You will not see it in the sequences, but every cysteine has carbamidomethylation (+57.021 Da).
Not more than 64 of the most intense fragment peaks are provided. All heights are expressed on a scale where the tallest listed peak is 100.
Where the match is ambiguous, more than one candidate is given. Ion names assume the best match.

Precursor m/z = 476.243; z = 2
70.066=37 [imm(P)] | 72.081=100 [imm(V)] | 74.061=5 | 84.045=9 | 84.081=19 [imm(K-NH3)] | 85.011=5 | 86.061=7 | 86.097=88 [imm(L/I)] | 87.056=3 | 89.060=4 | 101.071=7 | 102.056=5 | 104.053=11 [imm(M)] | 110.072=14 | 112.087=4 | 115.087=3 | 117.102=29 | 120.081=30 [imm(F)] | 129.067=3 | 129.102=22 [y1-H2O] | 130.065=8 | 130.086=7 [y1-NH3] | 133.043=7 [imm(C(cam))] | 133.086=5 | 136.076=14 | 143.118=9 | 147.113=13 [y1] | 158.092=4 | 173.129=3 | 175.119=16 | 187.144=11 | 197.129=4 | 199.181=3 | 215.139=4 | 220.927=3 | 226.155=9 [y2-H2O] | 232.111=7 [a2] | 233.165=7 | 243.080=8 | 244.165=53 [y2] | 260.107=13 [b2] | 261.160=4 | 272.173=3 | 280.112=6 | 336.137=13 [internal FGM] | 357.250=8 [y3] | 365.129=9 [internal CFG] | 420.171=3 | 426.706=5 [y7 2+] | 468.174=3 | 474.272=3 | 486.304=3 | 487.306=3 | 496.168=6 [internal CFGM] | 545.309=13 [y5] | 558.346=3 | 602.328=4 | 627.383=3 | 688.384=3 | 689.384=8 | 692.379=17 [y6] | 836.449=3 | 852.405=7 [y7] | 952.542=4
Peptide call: VCFGMLPK
P(correct): 99%
Not ruled out: nothing close
Molecular formula: C43H70N10O10S2 | Theoretical neutral mass: 950.4718 Da | Explained intensity: 66% | Protein: Peptidyl-tRNA hydrolase 2, mitochondrial (PTRH2, Q9Y3E5) | Taxon: Homo sapiens | Residues whose order the peaks leave open: G4-M5

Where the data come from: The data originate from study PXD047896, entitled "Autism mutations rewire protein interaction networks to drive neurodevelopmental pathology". Sample: Homo sapiens. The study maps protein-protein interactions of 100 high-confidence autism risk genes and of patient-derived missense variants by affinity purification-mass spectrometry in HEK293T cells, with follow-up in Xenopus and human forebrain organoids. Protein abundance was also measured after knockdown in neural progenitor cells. Peptides were produced with trypsin as the protease. How were the ions fragmented? By HCD.